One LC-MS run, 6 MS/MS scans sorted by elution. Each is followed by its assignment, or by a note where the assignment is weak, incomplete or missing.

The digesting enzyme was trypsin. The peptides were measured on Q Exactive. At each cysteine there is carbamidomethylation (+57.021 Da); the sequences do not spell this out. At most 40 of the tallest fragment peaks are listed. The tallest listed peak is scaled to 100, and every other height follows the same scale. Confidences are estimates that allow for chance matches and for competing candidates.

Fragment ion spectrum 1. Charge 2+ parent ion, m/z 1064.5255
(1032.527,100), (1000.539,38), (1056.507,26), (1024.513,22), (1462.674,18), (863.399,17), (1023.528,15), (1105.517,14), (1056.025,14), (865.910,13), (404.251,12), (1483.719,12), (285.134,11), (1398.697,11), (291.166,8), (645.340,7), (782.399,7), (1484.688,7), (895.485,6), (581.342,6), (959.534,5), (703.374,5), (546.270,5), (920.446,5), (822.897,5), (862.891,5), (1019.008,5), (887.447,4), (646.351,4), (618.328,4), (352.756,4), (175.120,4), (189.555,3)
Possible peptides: {"M(+15.99)REILHVQGGQCGNQIGSK": 0.40, "something else": 0.60}
Fragment ions: y3 at 291.166; y4 at 404.251; y6 at 646.351; y7 at 703.374; y8 at 863.399; y11 at 1105.517; b4 at 546.270; b7 at 895.485; b8 at 1023.528; b15^2 at 862.891; prec-CH4SO^2 at 1032.527; prec-NH3^2 at 1056.025

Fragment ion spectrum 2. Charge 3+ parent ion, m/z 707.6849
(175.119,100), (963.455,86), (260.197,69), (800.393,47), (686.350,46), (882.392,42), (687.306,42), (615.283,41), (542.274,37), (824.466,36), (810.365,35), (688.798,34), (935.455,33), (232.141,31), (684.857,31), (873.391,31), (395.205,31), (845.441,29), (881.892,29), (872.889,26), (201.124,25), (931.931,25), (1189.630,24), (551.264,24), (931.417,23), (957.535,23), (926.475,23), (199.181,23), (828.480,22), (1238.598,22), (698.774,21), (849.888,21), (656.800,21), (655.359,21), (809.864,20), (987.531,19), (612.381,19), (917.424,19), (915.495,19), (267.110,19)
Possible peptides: unassigned

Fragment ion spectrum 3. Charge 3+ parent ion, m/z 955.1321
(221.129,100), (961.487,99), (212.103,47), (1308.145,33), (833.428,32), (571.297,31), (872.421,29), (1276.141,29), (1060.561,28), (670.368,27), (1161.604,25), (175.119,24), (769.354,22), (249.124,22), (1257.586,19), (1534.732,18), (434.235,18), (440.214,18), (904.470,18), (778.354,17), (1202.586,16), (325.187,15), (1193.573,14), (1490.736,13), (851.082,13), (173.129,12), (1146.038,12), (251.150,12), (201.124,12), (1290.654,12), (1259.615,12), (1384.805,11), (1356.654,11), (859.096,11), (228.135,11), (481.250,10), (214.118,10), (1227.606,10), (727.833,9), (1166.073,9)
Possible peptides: unidentified

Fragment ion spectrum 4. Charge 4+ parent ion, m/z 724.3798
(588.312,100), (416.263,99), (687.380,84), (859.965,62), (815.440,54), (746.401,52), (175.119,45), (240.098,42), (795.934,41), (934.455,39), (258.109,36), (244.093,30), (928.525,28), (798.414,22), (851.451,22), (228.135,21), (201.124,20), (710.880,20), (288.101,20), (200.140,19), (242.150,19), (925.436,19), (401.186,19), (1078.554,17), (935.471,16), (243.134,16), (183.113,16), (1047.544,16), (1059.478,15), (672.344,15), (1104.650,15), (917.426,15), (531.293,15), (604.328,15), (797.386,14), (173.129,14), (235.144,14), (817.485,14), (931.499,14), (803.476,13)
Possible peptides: unidentified

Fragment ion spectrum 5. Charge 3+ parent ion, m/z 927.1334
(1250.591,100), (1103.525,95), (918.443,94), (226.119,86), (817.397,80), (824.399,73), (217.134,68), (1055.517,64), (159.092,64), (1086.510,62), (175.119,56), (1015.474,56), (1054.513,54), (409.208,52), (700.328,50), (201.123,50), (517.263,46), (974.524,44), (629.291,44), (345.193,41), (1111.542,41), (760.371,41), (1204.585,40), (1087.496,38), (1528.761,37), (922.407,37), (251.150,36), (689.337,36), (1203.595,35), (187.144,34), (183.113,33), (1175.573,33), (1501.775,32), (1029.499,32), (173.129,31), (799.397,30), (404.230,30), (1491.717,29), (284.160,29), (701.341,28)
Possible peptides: {"AGPFGQLFRPDN(-17.03)FVFGQTGAGNNWAK": 0.35, "something else": 0.65}
Fragment ions: y3 at 404.230; y6 at 689.337; y7 at 760.371; y8 at 817.397; y9 at 918.443; y11 at 1103.525; y12 at 1250.591; y20^2 at 1111.542; y21^2 at 1175.573; b3 at 226.119; b9 at 974.524; y2-NH3 at 201.123; immonium W at 159.092

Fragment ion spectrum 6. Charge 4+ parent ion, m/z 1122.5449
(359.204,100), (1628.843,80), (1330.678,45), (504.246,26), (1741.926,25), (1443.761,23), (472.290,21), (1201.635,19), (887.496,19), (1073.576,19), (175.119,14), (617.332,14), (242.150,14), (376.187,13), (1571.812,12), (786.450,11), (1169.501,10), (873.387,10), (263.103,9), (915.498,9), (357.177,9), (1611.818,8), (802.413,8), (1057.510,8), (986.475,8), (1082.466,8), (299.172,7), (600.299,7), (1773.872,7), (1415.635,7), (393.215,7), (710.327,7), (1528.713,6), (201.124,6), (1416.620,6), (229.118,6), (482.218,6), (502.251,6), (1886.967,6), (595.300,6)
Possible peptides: {"VSDTVVEPYNATLSVHQLVENADEVM(+15.99)VIDNEALYDICFR via the M+3 peak": 0.35, "VSDTVVEPYNATLSVHQLVEN(+0.98)ADEVM(+15.99)VIDNEALYDICFR via the M+2 peak": 0.15, "VSDTVVEPYN(+0.98)ATLSVHQLVENADEVM(+15.99)VIDNEALYDICFR via the M+2 peak": 0.15, "VSDTVVEPYNATLSVH(+15.99)QLVENADEVMVIDNEALYDICFR via the M+3 peak": 0.10, "something else": 0.25}
Fragment ions for the leading candidate: y1 at 175.119; y3 at 482.218; y4 at 595.300; y5 at 710.327; y6 at 873.387; y7 at 986.475; y8 at 1057.510; y11 at 1415.635; y12 at 1528.713; b5 at 502.251